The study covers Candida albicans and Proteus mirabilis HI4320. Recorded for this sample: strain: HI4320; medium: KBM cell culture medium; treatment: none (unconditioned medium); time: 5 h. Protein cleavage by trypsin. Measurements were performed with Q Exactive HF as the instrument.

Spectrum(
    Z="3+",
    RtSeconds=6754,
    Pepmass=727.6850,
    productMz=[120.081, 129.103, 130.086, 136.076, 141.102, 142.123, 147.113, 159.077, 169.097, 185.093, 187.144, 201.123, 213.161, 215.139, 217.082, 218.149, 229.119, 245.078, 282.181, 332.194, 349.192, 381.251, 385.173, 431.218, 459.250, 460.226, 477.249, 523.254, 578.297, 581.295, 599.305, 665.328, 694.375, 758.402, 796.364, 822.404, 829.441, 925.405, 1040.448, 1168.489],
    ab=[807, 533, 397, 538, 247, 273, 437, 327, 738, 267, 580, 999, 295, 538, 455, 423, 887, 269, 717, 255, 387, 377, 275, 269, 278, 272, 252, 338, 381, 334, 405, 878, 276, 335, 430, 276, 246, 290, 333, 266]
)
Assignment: LTDTPAIVTTGADEMSTQMAK
Confidence: 0.99
Other possibilities: none found
PTMs: none
Mass error: -0.4 ppm
Intensity explained: 73%
Backbone bonds with an ion: 13 of 20
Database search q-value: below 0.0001
From protein: Chaperone protein HtpG (htpG, B4F1Q3)
Location: 533-553
Organism: Proteus mirabilis
Measured neutral mass: 2180.033 Da
Order not shown by the fragments: L1-T2, D3-T4, P5-A6, I7-T10, G11-A12
Matched peaks: 129.103 y1-H2O+, 130.086 y1-NH3+, 141.102 PA-CO internal, 147.113 y1+, 159.077 TG internal, 169.097 PA internal, 187.144 a2+, 201.123 y2-NH3+, 213.161 IV internal, 215.139 b2+, 217.082 TD internal, 218.149 y2+, 245.078 DE internal, 282.181 PAI internal, 349.192 y3+, 381.251 PAIV internal, 385.173 DTPA internal, 431.218 b4+, 460.226 y4-NH3+, 477.249 y4+, 578.297 y5+, 581.295 b6-H2O+, 599.305 b6+, 665.328 y6+, 694.375 b7-H2O+, 796.364 y7+, 925.405 y8+, 1040.448 y9+, 1168.489 y11+